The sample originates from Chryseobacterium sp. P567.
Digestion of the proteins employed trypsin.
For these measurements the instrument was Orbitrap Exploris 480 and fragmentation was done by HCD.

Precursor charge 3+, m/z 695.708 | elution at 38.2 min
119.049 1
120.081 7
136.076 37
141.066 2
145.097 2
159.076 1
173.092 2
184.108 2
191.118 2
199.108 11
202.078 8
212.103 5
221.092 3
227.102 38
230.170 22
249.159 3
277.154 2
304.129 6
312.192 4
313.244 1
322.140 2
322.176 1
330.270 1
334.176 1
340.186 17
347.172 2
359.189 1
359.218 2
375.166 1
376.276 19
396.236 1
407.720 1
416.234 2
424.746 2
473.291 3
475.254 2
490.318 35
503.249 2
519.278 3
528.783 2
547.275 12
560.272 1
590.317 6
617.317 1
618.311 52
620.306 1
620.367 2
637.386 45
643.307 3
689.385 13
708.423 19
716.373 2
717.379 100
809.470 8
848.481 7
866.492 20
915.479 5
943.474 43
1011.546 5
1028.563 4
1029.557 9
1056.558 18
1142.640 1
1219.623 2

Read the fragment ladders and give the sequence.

Converting the precursor at m/z 695.708 (3+) to neutral mass gives 2084.102 Da.

Reading the y ions from the C-terminus, with water plus a proton (19.018) as the start:
y1 376.276: +357.258 = K(+229.16)
y2 490.318: +114.042 = N
y3 637.386: +147.068 = F
y4 708.423: +71.037 = A
y5 809.470: +101.047 = T
y6 866.492: +57.022 = G
y7 1029.557: +163.065 = Y
y8 1142.640: +113.083 = L/I
From the final y ion to the full peptide (MH+): 942.47 = a gap that this step does not resolve

Take a proton (1.007) as the start and read the b series from the N-terminus:
b? 416.234: +415.227 = a gap, perhaps W, or A + D, or E + G, after taking off the terminal +229.16
b? 547.275: +131.041 = M
b? 618.311: +71.036 = A
b? 717.379: +99.068 = V
b? 943.474: +226.095 = a gap, perhaps E + P
b? 1056.558: +113.084 = L/I
b? 1219.623: +163.065 = Y

Sequence with mass gaps: <415.227>MAV<226.095>LYGTAFNK(+229.16). Leu and Ile weigh the same, so both are written L.

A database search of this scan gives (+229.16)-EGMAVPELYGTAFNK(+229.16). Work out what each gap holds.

- (+229.16)-EG: calculated 415.227, observed 415.227
- PE: calculated 226.095, observed 226.095
Total: 2084.102 Da calculated, 2084.102 Da from the precursor.

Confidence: almost certain, 99%
Annotated peaks: 376.276 [y1], 490.318 [y2], 637.386 [y3], 708.423 [y4], 809.470 [y5], 866.492 [y6], 1029.557 [y7], 1142.640 [y8], 416.234 [b2], 547.275 [b3], 618.311 [b4], 717.379 [b5], 943.474 [b7], 1056.558 [b8], 1219.623 [b9], 473.291 [y2-NH3], 396.236 [y5-H2O++], 848.481 [y6-H2O], 424.746 [y6-H2O++], 1011.546 [y7-H2O], 519.278 [a3], 590.317 [a4], 689.385 [a5], 915.479 [a7], 1028.563 [a8], 141.066 [internal GT-H2O], 145.097 [internal TA-CO], 159.076 [internal GT], 173.092 [internal TA], 199.108 [internal PE-CO], 221.092 [internal YG], 227.102 [internal PE], 249.159 [internal LY-CO], 277.154 [internal LY], 304.129 [internal YGT-H2O], 322.140 [internal YGT], 322.176 [internal PEL-H2O], 334.176 [internal LYG], 340.186 [internal PEL], 503.249 [internal PELY], 560.272 [internal PELYG], 120.081 [imm(F)], 136.076 [imm(Y)], 230.170 [intact tag]